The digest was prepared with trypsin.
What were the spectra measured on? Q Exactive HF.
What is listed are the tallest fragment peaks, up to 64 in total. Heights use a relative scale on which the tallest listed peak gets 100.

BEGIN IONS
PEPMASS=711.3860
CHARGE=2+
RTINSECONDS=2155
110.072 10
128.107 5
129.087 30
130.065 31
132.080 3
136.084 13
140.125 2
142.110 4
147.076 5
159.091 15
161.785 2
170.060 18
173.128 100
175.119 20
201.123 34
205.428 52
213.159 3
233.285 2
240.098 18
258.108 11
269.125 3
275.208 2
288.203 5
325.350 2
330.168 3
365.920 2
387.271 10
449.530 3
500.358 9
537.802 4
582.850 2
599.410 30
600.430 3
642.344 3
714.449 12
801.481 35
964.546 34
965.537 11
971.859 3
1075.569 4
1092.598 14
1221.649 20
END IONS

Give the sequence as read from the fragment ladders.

The neutral mass is 1420.757 Da for the 2+ precursor at m/z 711.3860.

y series (read from the C-terminus; start 19.018, water plus a proton):
y1 175.119: +156.101 = R
y2 288.203: +113.084 = L/I
y3 387.271: +99.068 = V
y4 500.358: +113.087 = L/I
y6 714.449: +214.091 = a gap that may be D + V (this step gives no order)
y7 801.481: +87.032 = S
y8 964.546: +163.065 = Y
y9 1092.598: +128.052 = Q
y10 1221.649: +129.051 = E
From the final y ion to the whole peptide (MH+): 200.12 = a gap that may be L/I + S, or T + V (this step gives no order)

Beginning at a proton (1.007), read the b ions from the N-terminus:
b2 201.123: +200.116 = a gap that may be L/I + S, or T + V (this step gives no order)
b3 330.168: +129.045 = E

Reading, N- to C-terminus: [200.116 Da]EQYS[214.091 Da]LVLR (unresolved stretches are given as masses). I and L are not distinguished.

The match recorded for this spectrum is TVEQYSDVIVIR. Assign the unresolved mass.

TV accounts for the 200.116 gap (calc. 200.116).
DV accounts for the 214.091 gap (calc. 214.095).
Total: 1420.756 Da calculated, 1420.757 Da from the precursor.

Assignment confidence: secure
Explained peaks: 175.119 [y_1] | 288.203 [y_2] | 387.271 [y_3] | 500.358 [y_4] | 714.449 [y_6] | 801.481 [y_7] | 964.546 [y_8] | 1092.598 [y_9] | 1221.649 [y_10] | 201.123 [b_2] | 330.168 [b_3] | 1075.569 [y_9-NH3] | 537.802 [y_9-H2O^2] | 173.128 [a_2] | 213.159 [internal-VI] | 240.098 [internal-EQ-H2O] | 258.108 [internal-EQ]